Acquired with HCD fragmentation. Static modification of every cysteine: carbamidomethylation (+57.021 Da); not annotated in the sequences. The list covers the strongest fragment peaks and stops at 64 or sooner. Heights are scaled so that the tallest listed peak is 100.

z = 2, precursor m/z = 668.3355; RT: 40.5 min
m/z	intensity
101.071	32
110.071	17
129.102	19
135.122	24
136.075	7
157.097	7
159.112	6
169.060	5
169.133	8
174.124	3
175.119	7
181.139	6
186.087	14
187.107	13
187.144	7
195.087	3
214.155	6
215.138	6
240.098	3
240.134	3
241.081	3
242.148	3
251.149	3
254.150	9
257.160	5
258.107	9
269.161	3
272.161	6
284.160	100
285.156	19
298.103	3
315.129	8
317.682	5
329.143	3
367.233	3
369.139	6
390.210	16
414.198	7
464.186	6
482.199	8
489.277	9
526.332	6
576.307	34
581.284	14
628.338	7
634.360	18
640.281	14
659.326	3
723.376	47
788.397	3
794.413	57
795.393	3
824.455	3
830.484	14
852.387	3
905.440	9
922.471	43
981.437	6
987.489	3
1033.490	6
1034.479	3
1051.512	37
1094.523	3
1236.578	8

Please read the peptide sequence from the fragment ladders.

For the precursor at m/z 668.3355 in charge state 2+, the neutral mass is 1334.656 Da.

y series read C-terminus first; origin at water plus a proton (19.018):
y1 175.119: +156.101 = R
y3 390.210: +215.091 = possibly N + T, or Q + S (order not shown)
y4 489.277: +99.067 = V
y5 576.307: +87.030 = S
y6 723.376: +147.069 = F
y7 794.413: +71.037 = A
y8 922.471: +128.058 = Q
y9 1051.512: +129.041 = E
Taking the last y ion from MH+ leaves 284.15 = possibly Q + R (order not shown)

The b-ion series, read from the N-terminus, with a start of 1.007 (one proton):
b ion 157.097: +156.090 = possibly R, or G + V (order not shown)
b ion 285.156: +128.059 = Q
b ion 414.198: +129.042 = E

What the steps support is <156.090>QEQAFSV<215.091>R; they leave the rest open.

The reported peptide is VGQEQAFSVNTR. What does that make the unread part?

- VG: calculated 156.090, observed 156.090
- NT: calculated 215.091, observed 215.091
Whole peptide: calculated 1334.658 Da, measured 1334.656.

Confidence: 99%
Peak assignments: 175.12 [y1], 390.21 [y3], 489.28 [y4], 576.31 [y5], 723.38 [y6], 794.41 [y7], 922.47 [y8], 1051.51 [y9], 157.10 [b2], 285.16 [b3], 414.20 [b4], 905.44 [y8-NH3], 1034.48 [y9-NH3], 581.28 [y10-H2O++], 129.10 [a2], 257.16 [a3], 659.33 [precursor-H2O++], 159.11 [SV-CO internal], 186.09 [GQ internal], 187.11 [SV internal], 240.10 [QE-H2O internal], 258.11 [QE internal], 315.13 [GQE internal], 329.14 [EQA internal], 101.07 [Imm-Q]